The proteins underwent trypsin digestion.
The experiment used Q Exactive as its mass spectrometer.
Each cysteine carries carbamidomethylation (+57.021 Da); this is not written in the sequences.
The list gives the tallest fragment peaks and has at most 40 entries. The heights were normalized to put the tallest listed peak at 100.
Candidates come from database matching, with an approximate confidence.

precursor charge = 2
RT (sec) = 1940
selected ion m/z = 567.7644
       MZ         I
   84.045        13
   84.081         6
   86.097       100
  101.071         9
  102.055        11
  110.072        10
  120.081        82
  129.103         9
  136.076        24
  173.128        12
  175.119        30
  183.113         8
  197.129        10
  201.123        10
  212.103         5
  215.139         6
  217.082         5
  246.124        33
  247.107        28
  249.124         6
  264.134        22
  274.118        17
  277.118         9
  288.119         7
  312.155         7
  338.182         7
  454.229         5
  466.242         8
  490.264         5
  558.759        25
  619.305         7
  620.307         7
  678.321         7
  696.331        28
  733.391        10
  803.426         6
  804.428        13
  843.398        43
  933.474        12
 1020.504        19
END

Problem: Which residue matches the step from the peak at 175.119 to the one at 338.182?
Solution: The interval measures 163.063 and matches tyrosine (Y), residue mass 163.063.

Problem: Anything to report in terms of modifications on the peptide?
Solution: None to report.

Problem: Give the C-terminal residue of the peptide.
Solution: That is arginine (R).

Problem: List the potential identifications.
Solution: QYFETQYR
Reliability: almost certain, 99%
Alternative assignments: -

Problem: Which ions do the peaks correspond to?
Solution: 120.08 Imm-F; 843.40 y6+; 175.12 y1+; 696.33 y5+; 558.76 precursor-H2O++; 136.08 Imm-Y; 264.13 a2+; 274.12 b2-H2O+; 84.05 Imm-E-H2O; 102.06 Imm-E; 277.12 int(FE); 101.07 a1+; 466.24 y3+; 338.18 y2+; 678.32 y5-H2O+; 249.12 int(FE-CO)

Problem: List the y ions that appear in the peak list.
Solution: y1, y2, y3, y5 and y6.